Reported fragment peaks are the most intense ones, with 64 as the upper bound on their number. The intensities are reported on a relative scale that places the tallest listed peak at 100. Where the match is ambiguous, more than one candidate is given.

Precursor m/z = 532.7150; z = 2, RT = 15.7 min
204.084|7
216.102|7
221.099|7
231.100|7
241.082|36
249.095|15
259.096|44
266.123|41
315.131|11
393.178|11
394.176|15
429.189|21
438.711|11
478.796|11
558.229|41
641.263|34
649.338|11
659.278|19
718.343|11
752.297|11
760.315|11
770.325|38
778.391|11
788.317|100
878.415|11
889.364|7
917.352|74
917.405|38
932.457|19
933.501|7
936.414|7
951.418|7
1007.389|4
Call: HQYETEEE
How sure: 0.99
Close rivals: none close
Modifications: none
Mass error: +5.6 ppm
Matched intensity: 56%
From protein: Complex III subunit 9 (uqcr10, A0A060VQF0)
Taxon: Oncorhynchus mykiss
Assigned peaks: b2-NH3 at 249.095, y2-H2O at 259.096, b2 at 266.123, b3 at 429.189, b4 at 558.229, b5-H2O at 641.263, b5 at 659.278, b6 at 788.317, a7 at 889.364, b7 at 917.352

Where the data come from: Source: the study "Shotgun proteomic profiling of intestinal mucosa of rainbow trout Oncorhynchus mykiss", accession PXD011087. The sample derives from Oncorhynchus mykiss. The sample: material: posterior intestinal mucosa; treatment: Yersinia ruckeri biotype 1 (CSF007-82) bath exposure; time: 3 days post exposure; extract: FASP tryptic digest. The protein sample was treated with trypsin for digestion. Data were collected on TripleTOF 5600.